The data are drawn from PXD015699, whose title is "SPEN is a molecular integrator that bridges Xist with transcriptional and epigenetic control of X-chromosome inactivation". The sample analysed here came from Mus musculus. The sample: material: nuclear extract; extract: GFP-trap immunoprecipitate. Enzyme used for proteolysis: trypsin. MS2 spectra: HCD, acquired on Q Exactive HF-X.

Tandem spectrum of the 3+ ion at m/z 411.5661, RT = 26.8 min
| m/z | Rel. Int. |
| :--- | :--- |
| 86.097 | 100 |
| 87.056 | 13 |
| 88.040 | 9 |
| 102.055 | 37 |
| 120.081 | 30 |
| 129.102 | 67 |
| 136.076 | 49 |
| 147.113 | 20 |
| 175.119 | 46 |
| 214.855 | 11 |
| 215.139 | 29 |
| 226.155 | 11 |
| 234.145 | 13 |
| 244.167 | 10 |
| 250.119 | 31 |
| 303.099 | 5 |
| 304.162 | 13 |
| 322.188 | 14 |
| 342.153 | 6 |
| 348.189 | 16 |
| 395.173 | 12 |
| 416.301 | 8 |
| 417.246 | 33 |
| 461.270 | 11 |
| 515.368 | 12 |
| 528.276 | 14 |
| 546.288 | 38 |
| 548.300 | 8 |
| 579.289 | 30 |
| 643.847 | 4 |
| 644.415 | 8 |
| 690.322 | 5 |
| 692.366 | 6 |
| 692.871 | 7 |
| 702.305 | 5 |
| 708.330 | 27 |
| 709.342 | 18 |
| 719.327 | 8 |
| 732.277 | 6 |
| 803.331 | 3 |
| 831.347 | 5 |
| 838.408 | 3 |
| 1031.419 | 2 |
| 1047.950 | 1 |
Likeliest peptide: KLLENSSLNSK (confident, 99%)
PTMs: none
Bond coverage: 5 of 10
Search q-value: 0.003
From protein: Ubiquitin carboxyl-terminal hydrolase 3 (Usp3, Q91W36)
Location: 135-145
Species: Mus musculus
Neutral mass: 1231.676 Da
Order taken from the database: K1-S6
Annotated peaks:
L/I immonium 86.097
N immonium 87.056
E immonium 102.055
y1-H2O 129.102
y1 147.113
y2 234.145
y3 348.189
y4 461.270
y5 548.300